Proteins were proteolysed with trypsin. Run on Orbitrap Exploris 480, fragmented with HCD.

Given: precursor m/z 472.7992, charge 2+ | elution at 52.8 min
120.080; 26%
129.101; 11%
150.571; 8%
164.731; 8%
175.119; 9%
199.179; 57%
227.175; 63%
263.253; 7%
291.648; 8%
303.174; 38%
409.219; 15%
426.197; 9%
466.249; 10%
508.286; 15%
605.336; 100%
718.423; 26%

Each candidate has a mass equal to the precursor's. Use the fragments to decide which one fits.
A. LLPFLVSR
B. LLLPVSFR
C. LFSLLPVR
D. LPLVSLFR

Selected: B, LLLPVSFR.

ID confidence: secure, 99%
Annotated peaks: F immonium 120.080 | y1 175.119 | a2 199.179 | b2 227.175 | y5++ 303.174 | y3 409.219 | y4 508.286 | y5 605.336 | y6 718.423